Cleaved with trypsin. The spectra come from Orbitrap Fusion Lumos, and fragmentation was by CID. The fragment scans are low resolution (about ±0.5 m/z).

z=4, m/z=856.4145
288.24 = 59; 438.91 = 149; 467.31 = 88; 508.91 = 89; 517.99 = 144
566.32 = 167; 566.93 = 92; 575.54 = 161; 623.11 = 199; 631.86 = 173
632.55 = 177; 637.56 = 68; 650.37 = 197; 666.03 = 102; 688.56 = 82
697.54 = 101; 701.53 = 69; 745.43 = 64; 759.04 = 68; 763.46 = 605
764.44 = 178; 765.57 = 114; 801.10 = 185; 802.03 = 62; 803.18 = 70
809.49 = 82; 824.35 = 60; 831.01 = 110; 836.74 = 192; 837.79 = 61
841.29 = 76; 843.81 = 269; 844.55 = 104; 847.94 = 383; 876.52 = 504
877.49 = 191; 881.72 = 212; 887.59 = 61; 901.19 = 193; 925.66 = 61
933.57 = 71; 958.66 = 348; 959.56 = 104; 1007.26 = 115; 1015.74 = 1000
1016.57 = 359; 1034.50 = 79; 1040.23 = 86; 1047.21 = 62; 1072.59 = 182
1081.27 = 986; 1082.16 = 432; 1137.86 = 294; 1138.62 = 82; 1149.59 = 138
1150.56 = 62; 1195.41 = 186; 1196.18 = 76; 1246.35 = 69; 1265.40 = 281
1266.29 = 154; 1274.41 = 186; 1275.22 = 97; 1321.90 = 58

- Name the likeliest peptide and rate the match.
  1. (+304.21)-ESELLGTDLMNDEAAQAGTLHFNEEDLR, 0.99

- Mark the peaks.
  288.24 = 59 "y2"; 438.91 = 149 "?"; 467.31 = 88 "?"; 508.91 = 89 "?"; 517.99 = 144 "b7^2"
566.32 = 167 "?"; 566.93 = 92 "?"; 575.54 = 161 "b8^2"; 623.11 = 199 "?"; 631.86 = 173 "?"
632.55 = 177 "?"; 637.56 = 68 "y10^2"; 650.37 = 197 "b3"; 666.03 = 102 "y11^2"; 688.56 = 82 "?"
697.54 = 101 "?"; 701.53 = 69 "y12^2"; 745.43 = 64 "b4-18"; 759.04 = 68 "y20^3"; 763.46 = 605 "b4"
764.44 = 178 "b4 13C"; 765.57 = 114 "?"; 801.10 = 185 "y14^2"; 802.03 = 62 "?"; 803.18 = 70 "?"
809.49 = 82 "?"; 824.35 = 60 "?"; 831.01 = 110 "y22^3"; 836.74 = 192 "y15^2"; 837.79 = 61 "?"
841.29 = 76 "?"; 843.81 = 269 "?"; 844.55 = 104 "?"; 847.94 = 383 "?"; 876.52 = 504 "b5"
877.49 = 191 "b5 13C"; 881.72 = 212 "?"; 887.59 = 61 "y24^3"; 901.19 = 193 "y16^2"; 925.66 = 61 "?"
933.57 = 71 "b6"; 958.66 = 348 "y17^2"; 959.56 = 104 "?"; 1007.26 = 115 "?"; 1015.74 = 1000 "y18^2"
1016.57 = 359 "?"; 1034.50 = 79 "b7"; 1040.23 = 86 "?"; 1047.21 = 62 "b17^2"; 1072.59 = 182 "?"
1081.27 = 986 "y19^2"; 1082.16 = 432 "?"; 1137.86 = 294 "y20^2"; 1138.62 = 82 "?"; 1149.59 = 138 "b8"
1150.56 = 62 "b8 13C"; 1195.41 = 186 "y21^2"; 1196.18 = 76 "?"; 1246.35 = 69 "?"; 1265.40 = 281 "?"
1266.29 = 154 "?"; 1274.41 = 186 "y23^2"; 1275.22 = 97 "?"; 1321.90 = 58 "?"